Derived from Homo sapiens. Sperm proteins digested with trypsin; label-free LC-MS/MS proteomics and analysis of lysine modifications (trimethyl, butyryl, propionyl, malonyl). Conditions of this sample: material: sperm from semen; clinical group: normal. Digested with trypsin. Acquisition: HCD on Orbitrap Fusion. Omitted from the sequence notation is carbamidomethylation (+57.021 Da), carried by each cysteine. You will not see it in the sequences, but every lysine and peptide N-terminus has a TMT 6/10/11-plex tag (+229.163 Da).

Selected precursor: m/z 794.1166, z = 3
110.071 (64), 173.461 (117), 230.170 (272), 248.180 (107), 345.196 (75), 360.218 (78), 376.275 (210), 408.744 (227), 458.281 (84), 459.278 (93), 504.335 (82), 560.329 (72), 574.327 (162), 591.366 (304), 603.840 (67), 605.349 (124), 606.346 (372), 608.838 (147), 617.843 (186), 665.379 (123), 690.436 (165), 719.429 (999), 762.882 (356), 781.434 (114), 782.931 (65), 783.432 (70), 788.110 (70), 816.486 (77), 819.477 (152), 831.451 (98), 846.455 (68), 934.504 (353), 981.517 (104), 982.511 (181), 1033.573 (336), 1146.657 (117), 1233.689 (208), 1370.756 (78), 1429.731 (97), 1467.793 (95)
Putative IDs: {"QTFLPPPHSIVDEVSQK": 0.99}
Modifications: only the fixed ones; Theoretical neutral mass: 2379.3204 Da; Matched intensity: 74%; From protein: Spermatogenesis-associated protein 31D1 (SPATA31D1, Q6ZQQ2); Residues: 1087-1103; Protein's organism: Homo sapiens; Precursor neutral mass: 2379.328 Da; Order not shown by the fragments: Q1-T2
Peaks accounted for:
110.07 → Imm-H
230.17 → whole tag
376.28 → y1
459.28 → b2
504.34 → y2
574.33 → b8 2+
591.37 → y3
606.35 → b3
608.84 → b9-H2O 2+
617.84 → b9 2+
665.38 → b10-H2O 2+
690.44 → y4
719.43 → b4
781.43 → b12 2+
782.93 → y12 2+
783.43 → y12 2+ isotope
788.11 → precursor-H2O 3+
816.49 → b5
819.48 → y5
831.45 → y13 2+
934.50 → y6
1033.57 → y7
1146.66 → y8
1233.69 → y9
1370.76 → y10
1467.79 → y11